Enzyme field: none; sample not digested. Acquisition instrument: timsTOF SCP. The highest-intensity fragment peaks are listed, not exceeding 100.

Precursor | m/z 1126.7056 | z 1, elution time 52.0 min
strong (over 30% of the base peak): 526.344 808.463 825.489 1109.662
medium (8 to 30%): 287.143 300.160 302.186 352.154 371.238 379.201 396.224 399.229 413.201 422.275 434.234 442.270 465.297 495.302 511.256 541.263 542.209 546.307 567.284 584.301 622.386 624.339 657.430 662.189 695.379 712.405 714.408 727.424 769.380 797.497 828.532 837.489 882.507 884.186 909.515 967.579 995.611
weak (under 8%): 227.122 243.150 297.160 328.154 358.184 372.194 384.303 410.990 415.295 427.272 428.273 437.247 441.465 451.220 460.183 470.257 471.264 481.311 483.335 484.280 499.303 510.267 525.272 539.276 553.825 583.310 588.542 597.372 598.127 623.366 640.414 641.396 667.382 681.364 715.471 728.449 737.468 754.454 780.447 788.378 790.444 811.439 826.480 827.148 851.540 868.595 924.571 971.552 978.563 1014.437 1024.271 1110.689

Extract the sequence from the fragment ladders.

The neutral mass of the precursor (m/z 1126.7056, 1+) is 1125.698 Da.

The y ions, taken from the C-terminus, build up from water plus a proton (19.018):
y(n) 415.295: +396.277 = a gap, left open
y(n) 657.430: +242.135 = a gap that may be E + L/I, or K + N (this step gives no order)
y(n) 728.449: +71.019 = A
Intact peptide (MH+) less the final y ion: 398.26 = a gap, left open

b ladder (N-terminus first), start = proton (1.007):
b(n) 300.160: +299.153 = a gap that may be L/I + W (this step gives no order)
b(n) 399.229: +99.069 = V
b(n) 470.257: +71.028 = A
b(n) 584.301: +114.044 = N
b(n) 712.405: +128.104 = K
b(n) 825.489: +113.084 = L/I
b(n) 882.507: +57.018 = G
b(n) 995.611: +113.104 = L/I
Between the last b ion and the whole peptide (MH+ - H2O): 113.08 = L/I

Partial sequence: <gap 299.153>VANKLGLL. Leu and Ile weigh the same, so both are written L.

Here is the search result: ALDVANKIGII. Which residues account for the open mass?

299.153 = ALD (calculated 299.148)
Total: 1125.676 Da calculated, 1125.698 Da from the precursor.

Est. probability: 95%
Annotation:
415.295  y4
657.430  y6
728.449  y7
300.160  b3
399.229  b4
470.257  b5
584.301  b6
712.405  b7
825.489  b8
882.507  b9
995.611  b10
526.344  y5-NH3
640.414  y6-NH3
924.571  y9-H2O
567.284  b6-NH3
695.379  b7-NH3
808.463  b8-NH3
978.563  b10-NH3
371.238  a4
442.270  a5
797.497  a8
1109.662  prec-NH3
243.150  int NK
427.272  int ANKI
826.480  b8 isotope